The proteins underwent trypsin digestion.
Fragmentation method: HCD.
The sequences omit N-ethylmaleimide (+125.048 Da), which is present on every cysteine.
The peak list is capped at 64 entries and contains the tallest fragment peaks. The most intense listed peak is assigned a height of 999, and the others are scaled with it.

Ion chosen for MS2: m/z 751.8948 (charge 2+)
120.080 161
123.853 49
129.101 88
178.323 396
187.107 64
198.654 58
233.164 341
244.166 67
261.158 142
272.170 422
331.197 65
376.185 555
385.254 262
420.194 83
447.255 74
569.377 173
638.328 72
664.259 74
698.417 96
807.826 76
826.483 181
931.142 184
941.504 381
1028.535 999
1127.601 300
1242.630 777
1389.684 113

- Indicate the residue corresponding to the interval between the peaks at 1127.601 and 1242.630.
  The match is aspartate (D): gap 115.029, residue mass 115.027.

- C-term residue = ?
  That is arginine (R).

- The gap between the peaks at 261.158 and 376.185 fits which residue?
  Between the peaks lies a gap of 115.027, matching aspartate (D), for which the residue mass is 115.027.

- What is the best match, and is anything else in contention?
  * IFDVSDQEALLPR | confident

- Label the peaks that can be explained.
    120.080 F immonium
  187.107 internal-VS
  233.164 a2+
  261.158 b2+
  272.170 y2+
  376.185 b3+
  385.254 y3+
  569.377 y5+
  698.417 y6+
  826.483 y7+
  941.504 y8+
  1028.535 y9+
  1127.601 y10+
  1242.630 y11+
  1389.684 y12+